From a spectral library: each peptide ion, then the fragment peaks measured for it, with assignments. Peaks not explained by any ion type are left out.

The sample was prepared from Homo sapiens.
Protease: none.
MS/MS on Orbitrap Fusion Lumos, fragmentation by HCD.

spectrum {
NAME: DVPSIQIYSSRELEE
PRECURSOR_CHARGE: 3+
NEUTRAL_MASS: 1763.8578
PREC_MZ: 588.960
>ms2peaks
130.0500,10 (y1-H2O)
136.0758,50 (imm. Y)
148.0605,27 (y1)
157.0972,8 (internal PS-CO)
167.0816,8 (internal PS-H2O)
173.1285,7 (internal SI-CO)
185.0922,19 (internal PS)
187.1078,100 (a2)
201.1235,5 (internal SI)
215.1027,18 (b2)
242.1498,7 (internal IQ)
259.0925,14 (y2-H2O)
277.1028,4 (y2)
280.1654,12 (internal PSI-H2O)
298.1760,10 (internal PSI)
426.2348,39 (internal PSIQ)
494.2624,3 (b5-H2O)
539.3198,23 (internal PSIQI)
675.3311,4 (y5)
753.4177,4 (b7)
762.3628,10 (y6)
775.8899,16 (y13++)
831.3836,4 (y7-H2O)
849.3947,45 (y7)
994.4480,3 (y8-H2O)
1012.4597,35 (y8)
1125.5437,14 (y9)
1253.6044,9 (y10)
1453.7173,3 (y12)
}
Certainty: 0.99